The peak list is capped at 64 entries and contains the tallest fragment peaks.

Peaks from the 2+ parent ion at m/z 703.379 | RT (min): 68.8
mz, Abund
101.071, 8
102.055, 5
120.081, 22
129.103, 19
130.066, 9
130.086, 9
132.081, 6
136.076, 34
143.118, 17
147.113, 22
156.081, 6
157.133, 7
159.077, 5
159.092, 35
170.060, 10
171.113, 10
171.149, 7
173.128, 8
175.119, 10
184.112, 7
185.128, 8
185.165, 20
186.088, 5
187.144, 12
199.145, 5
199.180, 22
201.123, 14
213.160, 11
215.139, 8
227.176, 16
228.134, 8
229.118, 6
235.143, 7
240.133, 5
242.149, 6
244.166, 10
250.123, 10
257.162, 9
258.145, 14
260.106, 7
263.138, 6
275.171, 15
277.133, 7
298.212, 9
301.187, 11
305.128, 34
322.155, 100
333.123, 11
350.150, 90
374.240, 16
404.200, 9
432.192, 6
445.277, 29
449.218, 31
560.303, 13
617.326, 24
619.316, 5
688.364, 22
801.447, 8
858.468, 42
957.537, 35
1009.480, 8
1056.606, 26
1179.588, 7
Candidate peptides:
#1 WYVVGLAGN(+0.98)AVQK [very strong]
Mods: deamidation on N9; Bonds covered: 11 of 12; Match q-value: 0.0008; Measured neutral mass: 1404.743 Da; Residues whose order the peaks leave open: W1-Y2
Fragment assignments: y1+ = 147.113, y2+ = 275.171, y3+ = 374.240, y4+ = 445.277, y5+ = 560.303, y6+ = 617.326, y7+ = 688.364, y8+ = 801.447, y9+ = 858.468, y10+ = 957.537, y11+ = 1056.606, b2+ = 350.150, b3+ = 449.218, y1-H2O+ = 129.103, y1-NH3+ = 130.086, y2-H2O+ = 257.162, y2-NH3+ = 258.145, a2+ = 322.155, GL-CO internal = 143.118, LA-CO internal = 157.133, GL internal = 171.113, VV-CO internal = 171.149, LA internal = 185.128, VV internal = 199.145, VQ internal = 228.134, YV-CO internal = 235.143, GLA internal = 242.149, YV internal = 263.138, immonium Q = 101.071, immonium Y = 136.076, immonium W = 159.092

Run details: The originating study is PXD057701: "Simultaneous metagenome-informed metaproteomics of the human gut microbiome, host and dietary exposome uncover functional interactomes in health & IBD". The study's record names Homo sapiens and Mus musculus. The digesting enzyme was trypsin. Fragmented by HCD.